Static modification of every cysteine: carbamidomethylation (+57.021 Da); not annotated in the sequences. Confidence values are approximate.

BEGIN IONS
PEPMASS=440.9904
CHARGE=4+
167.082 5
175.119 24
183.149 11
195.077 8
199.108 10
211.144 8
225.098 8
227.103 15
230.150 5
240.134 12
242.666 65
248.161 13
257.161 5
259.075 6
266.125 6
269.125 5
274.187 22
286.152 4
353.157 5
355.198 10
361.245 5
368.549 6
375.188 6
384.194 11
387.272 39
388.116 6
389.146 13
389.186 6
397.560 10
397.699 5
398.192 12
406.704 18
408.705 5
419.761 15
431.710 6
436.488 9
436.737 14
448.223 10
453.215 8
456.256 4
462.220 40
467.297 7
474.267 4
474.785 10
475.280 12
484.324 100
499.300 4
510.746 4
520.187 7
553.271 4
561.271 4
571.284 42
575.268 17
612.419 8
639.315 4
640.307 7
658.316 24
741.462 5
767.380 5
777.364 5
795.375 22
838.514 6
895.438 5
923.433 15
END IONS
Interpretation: ERLGN[Deamidated]SHQPEKPLVR [confident, 98%]
Molecular formula: C75H125N25O24; Monoisotopic mass: 1759.9329 Da; Error: -0.2 ppm; Share of listed intensity explained: 81%; Bonds covered: 12 of 14; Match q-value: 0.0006; Protein's organism: Homo sapiens; Observed mass: 1759.932 Da; Order not fixed by the main ion series: E1-R2, L3-G4
Fragment matches: [(175.12, "y1+"), (183.15, "internal PL-CO"), (199.11, "internal PE-CO"), (211.14, "internal PL"), (225.10, "internal SH"), (227.10, "internal PE"), (242.67, "y4++"), (257.16, "y2-NH3+"), (266.13, "internal HQ"), (269.13, "b2-NH3+"), (274.19, "y2+"), (286.15, "b2+"), (353.16, "internal SHQ"), (355.20, "internal PEK"), (368.55, "y9+++"), (387.27, "y3+"), (389.19, "b7-H2O++"), (397.56, "y10+++"), (398.19, "b7++"), (419.76, "y7++"), (436.49, "p-H2O++++"), (436.74, "p-NH3++++"), (453.22, "b8-H2O++"), (456.26, "b4+"), (462.22, "b8++"), (467.30, "y4-NH3+"), (474.79, "y8-H2O++"), (475.28, "y8-NH3++"), (484.32, "y4+"), (510.75, "b9++"), (553.27, "b5-H2O+"), (571.28, "b5+"), (575.27, "b10++"), (612.42, "y5+"), (639.32, "b11++"), (640.31, "b6-H2O+"), (658.32, "b6+"), (741.46, "y6+"), (767.38, "a7+"), (777.36, "b7-H2O+"), (795.38, "b7+"), (838.51, "y7+"), (895.44, "a8+"), (923.43, "b8+")]

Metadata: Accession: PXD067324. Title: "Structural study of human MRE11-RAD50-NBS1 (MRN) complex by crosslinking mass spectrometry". Sample organism: Homo sapiens. Conditions of this sample: material: purified recombinant MRN complex with ATM and DNA; strain: Expi293F (expression host); treatment: BS3 crosslinking with 80 bp dsDNA, ATP and ATM; extract: in-gel trypsin digest. The digestion used trypsin. Source instrument: Orbitrap Exploris 480. Fragments with a clear isotope pattern were recalculated as singly charged ions.